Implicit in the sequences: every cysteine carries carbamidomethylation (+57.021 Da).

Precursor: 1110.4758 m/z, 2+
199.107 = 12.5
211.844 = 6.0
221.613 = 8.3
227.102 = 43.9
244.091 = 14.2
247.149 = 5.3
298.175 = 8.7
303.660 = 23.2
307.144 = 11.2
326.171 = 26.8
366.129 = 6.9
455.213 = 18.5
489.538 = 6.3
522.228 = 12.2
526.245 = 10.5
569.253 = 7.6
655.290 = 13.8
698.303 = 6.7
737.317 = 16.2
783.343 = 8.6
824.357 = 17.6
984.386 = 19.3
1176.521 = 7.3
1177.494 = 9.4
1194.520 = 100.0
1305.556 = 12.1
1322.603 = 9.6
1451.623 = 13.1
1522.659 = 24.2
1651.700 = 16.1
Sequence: NEPEVEAEQPLCSSQSQCK
Assignment confidence: secure
Modifications: only the fixed ones | Formula: C88H142N26O37S2 | Precursor error: -4.5 ppm | Explained intensity: 83% | Bonds covered: 11 of 18 | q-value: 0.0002 | Protein match: Gem-associated protein 5 (GEMIN5, Q8TEQ6) | Residues: 1404-1422
Matched peaks:
m/z 307.144: y2
m/z 522.228: y4
m/z 737.317: y6
m/z 824.357: y7
m/z 984.386: y8
m/z 1194.520: y10
m/z 1322.603: y11
m/z 1451.623: y12
m/z 1522.659: y13
m/z 1651.700: y14
m/z 244.091: b2
m/z 569.253: b5
m/z 698.303: b6
m/z 1176.521: y10-H2O
m/z 1177.494: y10-NH3
m/z 1305.556: y11-NH3
m/z 199.107: internal EP-CO
m/z 227.102: internal EP
m/z 326.171: internal PEV
m/z 455.213: internal EPEV
m/z 655.290: internal PEVEAE

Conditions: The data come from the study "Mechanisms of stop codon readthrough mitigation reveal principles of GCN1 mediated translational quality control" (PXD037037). Species listed for the study: Caenorhabditis elegans and Homo sapiens. Cleavage enzyme: trypsin. Spectra from Q Exactive HF, fragmentation method HCD.